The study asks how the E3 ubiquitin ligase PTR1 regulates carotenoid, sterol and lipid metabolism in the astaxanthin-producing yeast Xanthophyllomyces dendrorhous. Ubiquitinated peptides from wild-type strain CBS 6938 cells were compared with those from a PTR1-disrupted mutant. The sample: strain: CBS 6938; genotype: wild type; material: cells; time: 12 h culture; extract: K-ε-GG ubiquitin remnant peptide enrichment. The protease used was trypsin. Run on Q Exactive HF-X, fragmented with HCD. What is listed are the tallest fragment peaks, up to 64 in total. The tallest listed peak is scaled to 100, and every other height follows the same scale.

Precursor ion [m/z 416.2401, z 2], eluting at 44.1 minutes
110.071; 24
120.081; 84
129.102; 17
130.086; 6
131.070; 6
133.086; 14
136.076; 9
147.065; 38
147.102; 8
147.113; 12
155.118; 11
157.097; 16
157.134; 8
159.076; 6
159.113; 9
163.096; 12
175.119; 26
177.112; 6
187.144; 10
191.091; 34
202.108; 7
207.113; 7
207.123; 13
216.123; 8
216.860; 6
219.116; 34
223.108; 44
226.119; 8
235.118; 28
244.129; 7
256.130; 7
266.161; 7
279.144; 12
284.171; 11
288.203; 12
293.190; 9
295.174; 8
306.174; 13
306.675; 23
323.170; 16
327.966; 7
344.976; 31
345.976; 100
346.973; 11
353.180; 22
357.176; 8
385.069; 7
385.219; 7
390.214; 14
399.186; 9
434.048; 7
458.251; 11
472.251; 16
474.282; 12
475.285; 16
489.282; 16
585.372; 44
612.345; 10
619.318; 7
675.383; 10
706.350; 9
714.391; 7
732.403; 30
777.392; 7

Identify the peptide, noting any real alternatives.
VGSVVGWK [almost certain, 99%]

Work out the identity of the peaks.
y(7): 732.403
a(2): 129.102
b(2): 157.097
y(4): 489.282
y(4)-NH3: 472.251
y(3): 390.214
y(1): 147.113
y(6): 675.383
b(3)-H2O: 226.119
y(7)-H2O: 714.391
b(3): 244.129
y(1)-NH3: 130.086